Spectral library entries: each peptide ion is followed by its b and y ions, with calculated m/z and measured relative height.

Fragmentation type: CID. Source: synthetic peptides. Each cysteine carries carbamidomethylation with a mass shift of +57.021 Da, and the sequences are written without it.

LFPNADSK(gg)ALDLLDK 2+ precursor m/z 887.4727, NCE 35
488.308, int 3 = y4; 603.335, int 3 = y5; 700.364, int 1 = b12²⁺; 716.419, int 2 = y6; 756.906, int 3 = b13²⁺;
757.396, int 100 = y13²⁺; 787.456, int 3 = y7; 830.931, int 5 = y14²⁺; 1116.626, int 3 = y9; 1171.611, int 1 = b10;
1231.653, int 2 = y10; 1286.638, int 1 = b11; 1302.690, int 2 = y11; 1513.786, int 3 = y13

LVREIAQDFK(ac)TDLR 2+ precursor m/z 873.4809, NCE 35
288.203, int 30 = y2; 369.261, int 2 = b3; 498.303, int 2 = b4; 504.278, int 2 = y4; 611.388, int 2 = b5;
674.383, int 2 = y5; 682.425, int 3 = b6; 729.883, int 1 = b12²⁺; 767.405, int 3 = y12²⁺; 786.425, int 1 = b13²⁺;
810.483, int 6 = b7; 816.939, int 2 = y13²⁺; 821.452, int 58 = y6; 925.510, int 61 = b8; 936.479, int 6 = y7;
1064.537, int 3 = y8; 1072.579, int 4 = b9; 1135.574, int 8 = y9; 1242.684, int 4 = b10; 1248.658, int 4 = y10;
1343.732, int 3 = b11; 1377.701, int 5 = y11; 1458.759, int 100 = b12; 1571.843, int 4 = b13

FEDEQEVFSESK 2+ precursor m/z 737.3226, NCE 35
234.145, int 9 = y2; 277.118, int 23 = b2; 363.187, int 6 = y3; 392.145, int 14 = b3; 450.219, int 56 = y4;
521.188, int 13 = b4; 597.288, int 100 = y5; 599.267, int 3 = y10²⁺; 649.246, int 17 = b5; 663.788, int 2 = y11²⁺;
696.356, int 42 = y6; 778.289, int 17 = b6; 825.399, int 47 = y7; 877.357, int 38 = b7; 953.457, int 37 = y8;
1024.426, int 31 = b8; 1082.500, int 18 = y9; 1111.458, int 7 = b9; 1197.527, int 90 = y10; 1240.500, int 11 = b10;
1326.570, int 4 = y11; 1327.532, int 5 = b11

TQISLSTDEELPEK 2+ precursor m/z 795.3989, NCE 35
230.114, int 6 = b2; 276.155, int 4 = y2; 343.198, int 13 = b3; 373.208, int 70 = y3; 430.230, int 8 = b4;
480.730, int 2 = y8²⁺; 486.292, int 23 = y4; 524.246, int 4 = y9²⁺; 543.314, int 17 = b5; 580.788, int 6 = y10²⁺;
615.335, int 11 = y5; 624.304, int 6 = y11²⁺; 630.346, int 15 = b6; 680.846, int 15 = y12²⁺; 731.393, int 55 = b7;
744.377, int 19 = y6; 846.420, int 9 = b8; 859.404, int 17 = y7; 960.452, int 32 = y8; 975.463, int 9 = b9;
1047.484, int 100 = y9; 1104.505, int 17 = b10; 1160.568, int 25 = y10; 1217.590, int 62 = b11; 1247.600, int 60 = y11;
1314.642, int 6 = b12; 1360.684, int 53 = y12; 1443.685, int 13 = b13

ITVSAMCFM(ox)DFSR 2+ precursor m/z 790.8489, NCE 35
262.151, int 9 = y2; 401.239, int 5 = b4; 409.219, int 14 = y3; 472.277, int 17 = b5; 489.694, int 2 = y7²⁺;
524.246, int 31 = y4; 555.214, int 7 = y8²⁺; 590.733, int 9 = y9²⁺; 603.317, int 9 = b6; 634.249, int 11 = y10²⁺;
671.282, int 25 = y5; 683.783, int 60 = y11²⁺; 734.307, int 21 = y12²⁺; 763.348, int 32 = b7; 818.350, int 41 = y6;
910.416, int 3 = b8; 978.381, int 100 = y7; 1057.452, int 9 = b9; 1109.421, int 100 = y8; 1172.479, int 13 = b10;
1180.458, int 37 = y9; 1267.490, int 60 = y10; 1319.547, int 9 = b11; 1366.559, int 13 = y11; 1406.579, int 5 = b12

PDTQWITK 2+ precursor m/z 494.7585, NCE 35
147.113, int 10 = y1; 213.087, int 36 = b2; 248.160, int 31 = y2; 314.135, int 12 = b3; 361.245, int 17 = y3;
442.193, int 12 = b4; 446.232, int 2 = y7²⁺; 547.324, int 31 = y4; 628.273, int 14 = b5; 675.382, int 19 = y5;
741.357, int 17 = b6; 776.430, int 100 = y6; 842.404, int 17 = b7; 891.457, int 45 = y7

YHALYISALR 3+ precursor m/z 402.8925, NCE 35
175.119, int 22 = y1; 223.640, int 22 = y4²⁺; 280.182, int 12 = y5²⁺; 288.203, int 18 = y2; 301.130, int 2 = b2;
324.661, int 5 = b5²⁺; 359.240, int 18 = y3; 361.713, int 1 = y6²⁺; 381.203, int 46 = b6²⁺; 424.719, int 17 = b7²⁺;
446.272, int 100 = y4; 460.237, int 6 = b8²⁺; 485.251, int 2 = b4; 516.779, int 1 = b9²⁺; 559.356, int 5 = y5;
648.314, int 32 = b5; 761.398, int 12 = b6

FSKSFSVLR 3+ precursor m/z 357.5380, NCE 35
144.605, int 1 = y2²⁺; 175.119, int 10 = y1; 194.139, int 11 = y3²⁺; 225.621, int 2 = b4²⁺; 235.108, int 8 = b2;
237.655, int 21 = y4²⁺; 288.203, int 100 = y2; 299.155, int 16 = b5²⁺; 311.190, int 6 = y5²⁺; 342.671, int 24 = b6²⁺;
363.203, int 2 = b3; 387.271, int 55 = y3; 392.205, int 4 = b7²⁺; 418.753, int 29 = y7²⁺; 450.235, int 8 = b4;
462.269, int 98 = y8²⁺; 474.303, int 49 = y4; 597.303, int 14 = b5; 621.372, int 1 = y5; 684.335, int 15 = b6;
708.404, int 5 = y6; 783.404, int 2 = b7

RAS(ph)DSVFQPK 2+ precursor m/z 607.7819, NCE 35
228.146, int 21 = b2; 244.166, int 92 = y2; 372.224, int 12 = y3; 395.144, int 3 = b3; 422.173, int 2 = b7²⁺;
486.203, int 1 = b8²⁺; 494.213, int 2 = y8²⁺; 510.171, int 46 = b4; 519.293, int 25 = y4; 529.731, int 2 = y9²⁺;
534.729, int 3 = b9²⁺; 597.203, int 4 = b5; 618.361, int 6 = y5; 696.271, int 7 = b6; 705.393, int 80 = y6;
820.420, int 36 = y7; 843.340, int 28 = b7; 971.398, int 100 = b8; 987.418, int 16 = y8; 1058.455, int 1 = y9

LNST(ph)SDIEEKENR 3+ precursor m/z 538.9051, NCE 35
175.119, int 3 = y1; 209.606, int 1 = y3²⁺; 228.134, int 23 = b2; 273.653, int 4 = y4²⁺; 289.162, int 11 = y2;
315.166, int 4 = b3; 338.175, int 19 = y5²⁺; 402.696, int 4 = y6²⁺; 418.204, int 8 = y3; 459.238, int 63 = y7²⁺;
496.180, int 7 = b4; 516.751, int 52 = y8²⁺; 546.299, int 4 = y4; 560.267, int 69 = y9²⁺; 583.212, int 3 = b5;
650.774, int 13 = y10²⁺; 663.777, int 4 = b11²⁺; 675.342, int 9 = y5; 694.290, int 100 = y11²⁺; 698.239, int 12 = b6;
720.798, int 5 = b12²⁺; 751.312, int 63 = y12²⁺; 804.385, int 3 = y6; 917.469, int 1 = y7; 940.366, int 1 = b8

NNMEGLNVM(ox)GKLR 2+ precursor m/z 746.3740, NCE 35
229.093, int 15 = b2; 288.203, int 20 = y2; 360.134, int 35 = b3; 416.298, int 10 = y3; 417.237, int 10 = y7²⁺;
473.319, int 20 = y4; 473.779, int 10 = y8²⁺; 489.176, int 15 = b4; 502.289, int 15 = y9²⁺; 546.198, int 5 = b5;
566.811, int 10 = y10²⁺; 602.776, int 35 = b11²⁺; 620.355, int 30 = y5; 632.331, int 50 = y11²⁺; 659.282, int 20 = b6;
689.352, int 30 = y12²⁺; 719.423, int 55 = y6; 773.325, int 10 = b7; 833.466, int 50 = y7; 872.393, int 10 = b8;
946.550, int 15 = y8; 1003.572, int 100 = y9; 1132.614, int 45 = y10; 1204.545, int 5 = b11; 1263.655, int 15 = y11;
1317.629, int 15 = b12

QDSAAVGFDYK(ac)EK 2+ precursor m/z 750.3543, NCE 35
244.093, int 1 = b2; 402.162, int 2 = b4; 446.261, int 3 = y3; 473.199, int 4 = b5; 572.267, int 11 = b6;
585.295, int 2 = y10²⁺; 609.324, int 6 = y4; 629.289, int 4 = b7; 677.302, int 2 = b12²⁺; 686.325, int 5 = y12²⁺;
724.351, int 13 = y5; 776.357, int 2 = b8; 871.420, int 11 = y6; 891.384, int 3 = b9; 928.441, int 100 = y7;
1027.510, int 29 = y8; 1054.448, int 1 = b10; 1098.547, int 12 = y9; 1169.584, int 4 = y10; 1224.553, int 1 = b11;
1256.616, int 6 = y11; 1353.596, int 4 = b12